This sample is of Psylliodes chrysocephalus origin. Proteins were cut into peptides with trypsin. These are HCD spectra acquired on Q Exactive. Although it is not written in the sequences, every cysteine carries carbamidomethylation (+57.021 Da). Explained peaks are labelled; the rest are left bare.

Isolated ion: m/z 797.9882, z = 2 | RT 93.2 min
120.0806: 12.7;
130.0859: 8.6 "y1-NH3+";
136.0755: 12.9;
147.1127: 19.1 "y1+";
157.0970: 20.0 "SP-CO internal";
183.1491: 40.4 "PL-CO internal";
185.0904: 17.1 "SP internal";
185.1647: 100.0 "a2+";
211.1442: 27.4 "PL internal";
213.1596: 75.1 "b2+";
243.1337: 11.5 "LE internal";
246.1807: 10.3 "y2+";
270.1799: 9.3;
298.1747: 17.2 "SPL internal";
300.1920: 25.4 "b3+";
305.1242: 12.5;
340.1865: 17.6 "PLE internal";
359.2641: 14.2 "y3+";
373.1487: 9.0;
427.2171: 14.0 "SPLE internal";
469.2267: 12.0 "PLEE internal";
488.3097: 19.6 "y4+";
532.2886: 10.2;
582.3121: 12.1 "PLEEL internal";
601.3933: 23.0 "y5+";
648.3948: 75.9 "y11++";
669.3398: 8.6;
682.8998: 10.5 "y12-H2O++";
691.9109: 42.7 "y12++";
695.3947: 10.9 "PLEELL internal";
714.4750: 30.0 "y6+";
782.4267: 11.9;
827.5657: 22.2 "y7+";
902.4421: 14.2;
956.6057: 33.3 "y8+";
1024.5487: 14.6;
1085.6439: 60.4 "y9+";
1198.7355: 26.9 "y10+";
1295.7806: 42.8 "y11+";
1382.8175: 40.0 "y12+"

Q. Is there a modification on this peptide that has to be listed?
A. No, none to report.

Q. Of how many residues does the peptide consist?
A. It contains 14 residues.

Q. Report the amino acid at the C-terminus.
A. K, that is, lysine.

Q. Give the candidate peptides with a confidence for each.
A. LVSPLEELLIELVK
Conf.: very strong, 99%

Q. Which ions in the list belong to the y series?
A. y1, y2, y3, y4, y5, y6, y7, y8, y9, y10, y11 and y12.

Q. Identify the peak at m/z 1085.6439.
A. m/z 1085.6439 is due to y9+, that is, the last 9 residues (EELLIELVK), charge 1+.